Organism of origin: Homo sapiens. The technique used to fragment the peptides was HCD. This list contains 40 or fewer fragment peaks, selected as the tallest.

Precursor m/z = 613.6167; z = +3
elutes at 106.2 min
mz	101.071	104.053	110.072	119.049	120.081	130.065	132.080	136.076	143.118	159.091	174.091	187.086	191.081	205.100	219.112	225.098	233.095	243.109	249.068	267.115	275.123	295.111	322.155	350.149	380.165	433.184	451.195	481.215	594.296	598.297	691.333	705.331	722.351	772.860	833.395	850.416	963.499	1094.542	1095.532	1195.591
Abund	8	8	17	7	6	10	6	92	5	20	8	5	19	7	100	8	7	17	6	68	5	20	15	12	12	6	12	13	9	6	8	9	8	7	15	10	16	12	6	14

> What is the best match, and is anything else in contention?
* YMYWTMLQQLTHHS, 99%

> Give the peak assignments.
- y2, 243.109
- y3, 380.165
- y4, 481.215
- y5, 594.296
- y6, 722.351
- y7, 850.416
- y8, 963.499
- y9, 1094.542
- y10, 1195.591
- y10^2+, 598.297
- y11^2+, 691.333
- y12^2+, 772.860
- b2, 295.111
- y2-H2O, 225.098
- y6-NH3, 705.331
- y7-NH3, 833.395
- a2, 267.115
- int TM-CO, 205.100
- int TM, 233.095
- int HH, 275.123
- int YW-CO, 322.155
- int YW, 350.149
- int YWT-H2O, 433.184
- int YWT, 451.195
- imm Q, 101.071
- imm M, 104.053
- imm H, 110.072
- imm Y, 136.076
- imm W, 159.091